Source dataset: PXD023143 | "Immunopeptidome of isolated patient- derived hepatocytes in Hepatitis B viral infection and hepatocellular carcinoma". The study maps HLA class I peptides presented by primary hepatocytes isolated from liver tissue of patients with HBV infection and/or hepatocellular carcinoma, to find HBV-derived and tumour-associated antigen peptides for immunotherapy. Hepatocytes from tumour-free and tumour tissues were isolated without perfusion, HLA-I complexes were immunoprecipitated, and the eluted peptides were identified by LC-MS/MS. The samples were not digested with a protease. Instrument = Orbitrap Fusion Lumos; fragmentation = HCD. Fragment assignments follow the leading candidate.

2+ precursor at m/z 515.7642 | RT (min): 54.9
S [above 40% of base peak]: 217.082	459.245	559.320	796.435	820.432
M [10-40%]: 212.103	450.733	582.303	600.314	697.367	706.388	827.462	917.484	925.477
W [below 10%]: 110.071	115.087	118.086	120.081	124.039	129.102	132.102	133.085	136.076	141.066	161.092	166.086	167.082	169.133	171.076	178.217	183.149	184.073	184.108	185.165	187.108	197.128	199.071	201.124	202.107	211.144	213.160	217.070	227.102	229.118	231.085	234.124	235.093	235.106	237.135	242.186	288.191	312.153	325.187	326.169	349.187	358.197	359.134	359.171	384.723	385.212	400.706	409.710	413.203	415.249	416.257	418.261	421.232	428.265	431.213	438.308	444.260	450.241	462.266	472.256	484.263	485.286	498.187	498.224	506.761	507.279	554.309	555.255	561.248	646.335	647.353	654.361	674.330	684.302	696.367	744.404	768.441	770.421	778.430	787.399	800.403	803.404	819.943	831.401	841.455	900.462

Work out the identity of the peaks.
217.082  y2-H2O
235.093  y2
242.186  b2
312.153  internal DPV
326.169  internal PVE
349.187  b6++
359.134  internal WGD
413.203  y4-H2O
428.265  b3
431.213  y4
485.286  b4
506.761  precursor-H2O++
582.303  b5-H2O
600.314  b5
697.367  b6
768.441  a7
778.430  b7-H2O
796.435  b7
925.477  b8

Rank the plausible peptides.
1. KLWGDPVES | 99%
Likely co-fragmented peptide: GM[Oxidation]AERIPEL (2+), giving y1 132.102, y3 358.197, b5 561.248, b6 674.330, y7 827.462